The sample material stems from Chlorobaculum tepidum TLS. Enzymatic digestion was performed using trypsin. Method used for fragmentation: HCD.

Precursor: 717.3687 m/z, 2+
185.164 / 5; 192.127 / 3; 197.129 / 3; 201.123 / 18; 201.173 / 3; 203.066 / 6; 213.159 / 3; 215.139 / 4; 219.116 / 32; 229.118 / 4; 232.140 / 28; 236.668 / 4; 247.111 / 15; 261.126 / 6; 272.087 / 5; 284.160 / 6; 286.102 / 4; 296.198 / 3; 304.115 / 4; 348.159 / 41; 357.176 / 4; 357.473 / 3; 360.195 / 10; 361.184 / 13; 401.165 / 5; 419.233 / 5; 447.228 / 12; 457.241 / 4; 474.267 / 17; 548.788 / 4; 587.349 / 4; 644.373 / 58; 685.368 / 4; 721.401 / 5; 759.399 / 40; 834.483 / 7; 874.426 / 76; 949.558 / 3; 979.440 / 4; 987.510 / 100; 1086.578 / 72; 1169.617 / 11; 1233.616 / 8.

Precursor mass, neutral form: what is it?
Subtract 1.00728 from the m/z and multiply the result by 2: 1432.723 Da.

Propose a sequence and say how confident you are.
1. SLM[Oxidation]VLDDGILEGR	99%

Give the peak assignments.
  185.164 int VL-CO
  201.123 b2
  213.159 int VL
  219.116 int M[Oxidation]V-CO
  229.118 int LD
  232.140 y2
  247.111 int M[Oxidation]V
  261.126 int LM[Oxidation]
  284.160 b3-CH4SO
  348.159 b3
  360.195 int LM[Oxidation]V
  361.184 y3
  401.165 int LDDG
  419.233 a4
  447.228 b4
  457.241 y4-NH3
  474.267 y4
  587.349 y5
  644.373 y6
  685.368 precursor-CH4SO²⁺
  759.399 y7
  874.426 y8
  987.510 y9
  1086.578 y10
  1169.617 y11-CH4SO
  1233.616 y11